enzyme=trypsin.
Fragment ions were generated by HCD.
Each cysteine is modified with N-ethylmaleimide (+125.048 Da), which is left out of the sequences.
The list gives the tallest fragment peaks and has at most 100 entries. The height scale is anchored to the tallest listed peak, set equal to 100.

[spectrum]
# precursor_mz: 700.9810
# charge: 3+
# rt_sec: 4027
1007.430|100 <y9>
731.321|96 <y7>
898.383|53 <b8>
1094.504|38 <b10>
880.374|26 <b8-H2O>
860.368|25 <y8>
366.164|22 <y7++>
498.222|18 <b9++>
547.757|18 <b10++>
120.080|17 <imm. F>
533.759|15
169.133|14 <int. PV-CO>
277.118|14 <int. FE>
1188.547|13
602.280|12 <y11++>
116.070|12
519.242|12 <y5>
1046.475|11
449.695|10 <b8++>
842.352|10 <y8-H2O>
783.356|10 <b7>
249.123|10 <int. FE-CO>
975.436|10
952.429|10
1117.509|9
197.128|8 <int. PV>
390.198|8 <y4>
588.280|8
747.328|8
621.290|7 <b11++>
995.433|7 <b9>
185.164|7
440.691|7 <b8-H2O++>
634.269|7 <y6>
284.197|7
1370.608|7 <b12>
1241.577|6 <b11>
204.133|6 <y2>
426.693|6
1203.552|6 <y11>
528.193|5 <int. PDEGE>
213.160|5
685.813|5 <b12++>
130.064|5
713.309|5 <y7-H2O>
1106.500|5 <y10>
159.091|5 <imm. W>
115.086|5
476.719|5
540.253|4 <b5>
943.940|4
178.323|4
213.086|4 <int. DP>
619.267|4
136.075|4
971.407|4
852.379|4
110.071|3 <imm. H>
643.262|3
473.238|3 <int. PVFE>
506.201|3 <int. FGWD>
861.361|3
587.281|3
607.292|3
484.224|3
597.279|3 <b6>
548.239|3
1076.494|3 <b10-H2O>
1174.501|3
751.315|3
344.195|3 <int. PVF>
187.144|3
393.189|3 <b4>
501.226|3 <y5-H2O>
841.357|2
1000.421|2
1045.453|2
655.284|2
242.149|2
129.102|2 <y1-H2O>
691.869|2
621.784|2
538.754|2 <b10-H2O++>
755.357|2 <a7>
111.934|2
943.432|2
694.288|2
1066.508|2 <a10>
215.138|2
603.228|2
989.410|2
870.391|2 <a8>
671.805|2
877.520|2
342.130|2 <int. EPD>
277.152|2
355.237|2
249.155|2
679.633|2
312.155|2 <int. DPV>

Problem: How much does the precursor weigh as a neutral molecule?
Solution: Mass (neutral) 2099.921 Da, computed as (m/z − 1.00728) × 3.

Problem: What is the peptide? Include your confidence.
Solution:
1) GPTHFGWDPVFEPDEGEGK, 0.99

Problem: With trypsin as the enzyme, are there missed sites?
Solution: Count: 0.

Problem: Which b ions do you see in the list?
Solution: b4, b5, b6, b7, b8, b9, b10, b11 and b12.

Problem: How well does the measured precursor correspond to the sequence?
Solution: The m/z calculates to 700.9814, so the error is -0.6 ppm.

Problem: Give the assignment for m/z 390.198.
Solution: The signal at m/z 390.198 is annotated y4: the last 4 residues (GEGK), charge 1+.